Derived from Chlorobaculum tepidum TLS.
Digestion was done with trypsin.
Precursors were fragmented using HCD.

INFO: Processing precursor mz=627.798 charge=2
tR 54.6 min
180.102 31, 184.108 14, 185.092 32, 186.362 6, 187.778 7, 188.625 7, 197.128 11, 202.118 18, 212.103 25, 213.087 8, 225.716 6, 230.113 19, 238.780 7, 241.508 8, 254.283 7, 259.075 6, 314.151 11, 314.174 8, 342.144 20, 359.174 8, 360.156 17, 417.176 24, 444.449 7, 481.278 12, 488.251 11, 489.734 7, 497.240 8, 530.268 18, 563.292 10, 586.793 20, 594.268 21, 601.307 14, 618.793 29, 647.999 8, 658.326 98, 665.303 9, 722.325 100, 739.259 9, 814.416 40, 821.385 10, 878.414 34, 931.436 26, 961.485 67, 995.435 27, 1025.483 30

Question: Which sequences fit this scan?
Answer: QTFGVGAGQM[+15.9949]SR
P(correct): 99%

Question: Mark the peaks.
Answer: a2 at 202.118, b2-H2O at 212.103, b2-NH3 at 213.087, b2 at 230.113, b3-H2O at 359.174, b3-NH3 at 360.156, b4-NH3 at 417.176, y5-CH4SO at 530.268, y5 at 594.268, y6-CH4SO at 601.307, parent-H2O^2 at 618.793, y7-CH4SO at 658.326, y6 at 665.303, y7 at 722.325, y9-CH4SO at 814.416, y8 at 821.385, y9 at 878.414, y10-CH4SO at 961.485, y10 at 1025.483

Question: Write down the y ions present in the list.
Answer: y5, y6, y7, y8, y9 and y10.

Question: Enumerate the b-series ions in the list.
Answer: b2.

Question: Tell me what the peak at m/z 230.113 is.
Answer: m/z 230.113 is labelled b2, which refers to the first 2 residues (QT), charge 1+.

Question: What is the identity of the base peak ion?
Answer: The peak at m/z 722.325 belongs to y7, i.e. the last 7 residues (GAGQMSR), charge 1+.